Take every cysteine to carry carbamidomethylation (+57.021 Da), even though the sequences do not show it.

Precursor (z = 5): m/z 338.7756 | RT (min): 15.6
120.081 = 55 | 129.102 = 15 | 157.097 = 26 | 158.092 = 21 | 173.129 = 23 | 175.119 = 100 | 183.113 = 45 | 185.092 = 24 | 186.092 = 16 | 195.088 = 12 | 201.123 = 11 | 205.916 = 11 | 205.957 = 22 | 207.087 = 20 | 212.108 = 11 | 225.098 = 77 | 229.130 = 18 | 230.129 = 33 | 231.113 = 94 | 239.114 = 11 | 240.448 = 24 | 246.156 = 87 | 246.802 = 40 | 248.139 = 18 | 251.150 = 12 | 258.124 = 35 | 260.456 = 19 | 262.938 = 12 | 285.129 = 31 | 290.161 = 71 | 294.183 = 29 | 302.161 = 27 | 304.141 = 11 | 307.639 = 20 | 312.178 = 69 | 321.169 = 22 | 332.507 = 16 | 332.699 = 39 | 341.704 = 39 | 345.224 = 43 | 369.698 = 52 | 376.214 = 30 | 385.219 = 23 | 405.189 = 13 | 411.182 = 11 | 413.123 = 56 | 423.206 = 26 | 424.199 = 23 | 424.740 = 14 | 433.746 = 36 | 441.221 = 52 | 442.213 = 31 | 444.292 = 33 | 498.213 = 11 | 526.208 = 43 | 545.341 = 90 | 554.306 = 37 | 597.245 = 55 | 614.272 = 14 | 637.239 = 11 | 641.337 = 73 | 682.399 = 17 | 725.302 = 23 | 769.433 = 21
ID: DCHLAQVPSHTVVAR
Probability correct: 0.99
Modifications: only the fixed ones
Monoisotopic mass: 1688.8417 Da
Mass error: -0.0 ppm
Explained intensity: 39%
Backbone bonds with an ion: 12 of 14
Protein match: Serotransferrin (TF, P02787)
Residues: 259-273
Observed mass: 1688.842 Da
Order not fixed by the main ion series: D1-H3
Peaks accounted for:
120.081 = 55 "unknown" | 129.102 = 15 "unknown" | 157.097 = 26 "unknown" | 158.092 = 21 "y(1)-NH3" | 173.129 = 23 "unknown" | 175.119 = 100 "y(1)" | 183.113 = 45 "unknown" | 185.092 = 24 "unknown" | 186.092 = 16 "unknown" | 195.088 = 12 "unknown" | 201.123 = 11 "unknown" | 205.916 = 11 "unknown" | 205.957 = 22 "unknown" | 207.087 = 20 "unknown" | 212.108 = 11 "unknown" | 225.098 = 77 "unknown" | 229.130 = 18 "y(2)-NH3" | 230.129 = 33 "unknown" | 231.113 = 94 "unknown" | 239.114 = 11 "unknown" | 240.448 = 24 "unknown" | 246.156 = 87 "y(2)" | 246.802 = 40 "unknown" | 248.139 = 18 "unknown" | 251.150 = 12 "unknown" | 258.124 = 35 "unknown" | 260.456 = 19 "unknown" | 262.938 = 12 "unknown" | 285.129 = 31 "unknown" | 290.161 = 71 "unknown" | 294.183 = 29 "unknown" | 302.161 = 27 "unknown" | 304.141 = 11 "unknown" | 307.639 = 20 "unknown" | 312.178 = 69 "unknown" | 321.169 = 22 "unknown" | 332.507 = 16 "unknown" | 332.699 = 39 "y(6)-H2O++" | 341.704 = 39 "y(6)++" | 345.224 = 43 "y(3)" | 369.698 = 52 "unknown" | 376.214 = 30 "y(7)-H2O++" | 385.219 = 23 "y(7)++" | 405.189 = 13 "unknown" | 411.182 = 11 "CHL internal" | 413.123 = 56 "b(3)" | 423.206 = 26 "unknown" | 424.199 = 23 "unknown" | 424.740 = 14 "y(8)-H2O++" | 433.746 = 36 "y(8)++" | 441.221 = 52 "unknown" | 442.213 = 31 "unknown" | 444.292 = 33 "y(4)" | 498.213 = 11 "a(4)" | 526.208 = 43 "b(4)" | 545.341 = 90 "y(5)" | 554.306 = 37 "unknown" | 597.245 = 55 "b(5)" | 614.272 = 14 "unknown" | 637.239 = 11 "unknown" | 641.337 = 73 "unknown" | 682.399 = 17 "y(6)" | 725.302 = 23 "b(6)" | 769.433 = 21 "y(7)"

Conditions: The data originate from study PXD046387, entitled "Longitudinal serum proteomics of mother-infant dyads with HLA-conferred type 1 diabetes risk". Species: Homo sapiens. Digestion: trypsin. Fragmentation was carried out by HCD, with Q Exactive HF as the instrument.